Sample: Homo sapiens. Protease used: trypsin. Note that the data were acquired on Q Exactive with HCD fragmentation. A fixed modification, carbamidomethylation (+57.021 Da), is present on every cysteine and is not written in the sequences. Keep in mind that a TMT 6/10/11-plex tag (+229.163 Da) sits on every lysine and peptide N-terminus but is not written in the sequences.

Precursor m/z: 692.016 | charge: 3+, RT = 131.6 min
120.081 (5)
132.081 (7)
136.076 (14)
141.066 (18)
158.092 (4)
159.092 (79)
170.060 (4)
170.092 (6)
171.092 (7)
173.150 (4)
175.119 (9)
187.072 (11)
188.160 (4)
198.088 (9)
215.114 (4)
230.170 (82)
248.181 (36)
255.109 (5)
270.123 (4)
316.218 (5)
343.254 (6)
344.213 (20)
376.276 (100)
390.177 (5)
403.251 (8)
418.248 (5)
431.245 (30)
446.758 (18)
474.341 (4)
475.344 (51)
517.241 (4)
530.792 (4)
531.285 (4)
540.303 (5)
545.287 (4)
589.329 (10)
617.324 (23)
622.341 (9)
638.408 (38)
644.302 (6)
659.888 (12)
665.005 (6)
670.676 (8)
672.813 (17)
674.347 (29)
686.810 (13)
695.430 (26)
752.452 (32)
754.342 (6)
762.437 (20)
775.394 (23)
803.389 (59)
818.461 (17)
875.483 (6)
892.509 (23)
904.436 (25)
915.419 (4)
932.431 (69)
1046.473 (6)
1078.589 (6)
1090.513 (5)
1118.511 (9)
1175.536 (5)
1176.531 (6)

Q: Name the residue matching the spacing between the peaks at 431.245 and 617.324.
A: Peak-to-peak difference 186.079; matches tryptophan (W), residue mass 186.079.

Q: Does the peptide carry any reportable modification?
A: Yes. Mods: oxidation on M9.

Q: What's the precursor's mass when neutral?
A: M = (m/z − 1.00728) × 3 = 2073.026 Da.

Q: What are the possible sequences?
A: NSWGEEWGM(+15.99)GGYVK, 0.90

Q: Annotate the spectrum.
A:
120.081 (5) n/a
132.081 (7) n/a
136.076 (14) immonium Y
141.066 (18) n/a
158.092 (4) n/a
159.092 (79) immonium W
170.060 (4) n/a
170.092 (6) n/a
171.092 (7) n/a
173.150 (4) n/a
175.119 (9) n/a
187.072 (11) internal GE
188.160 (4) n/a
198.088 (9) n/a
215.114 (4) n/a
230.170 (82) cleaved tag
248.181 (36) n/a
255.109 (5) n/a
270.123 (4) n/a
316.218 (5) a1
343.254 (6) n/a
344.213 (20) b1
376.276 (100) y1
390.177 (5) n/a
403.251 (8) a2
418.248 (5) n/a
431.245 (30) b2
446.758 (18) n/a
474.341 (4) n/a
475.344 (51) y2
517.241 (4) n/a
530.792 (4) n/a
531.285 (4) n/a
540.303 (5) n/a
545.287 (4) n/a
589.329 (10) a3
617.324 (23) b3
622.341 (9) n/a
638.408 (38) y3
644.302 (6) n/a
659.888 (12) n/a
665.005 (6) n/a
670.676 (8) precursor-64^3
672.813 (17) n/a
674.347 (29) b4
686.810 (13) n/a
695.430 (26) y4
752.452 (32) y5
754.342 (6) n/a
762.437 (20) n/a
775.394 (23) a5
803.389 (59) b5
818.461 (17) n/a
875.483 (6) n/a
892.509 (23) y7-64
904.436 (25) a6
915.419 (4) n/a
932.431 (69) b6
1046.473 (6) n/a
1078.589 (6) y8-64
1090.513 (5) a7
1118.511 (9) b7
1175.536 (5) b8
1176.531 (6) b8 M+1

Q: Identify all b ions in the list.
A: b1, b2, b3, b4, b5, b6, b7 and b8.

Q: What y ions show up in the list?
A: y1, y2, y3, y4 and y5.

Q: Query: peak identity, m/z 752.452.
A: m/z 752.452: y5, the last 5 residues (GGYVK), charge 1+.

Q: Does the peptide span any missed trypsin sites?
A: It has none.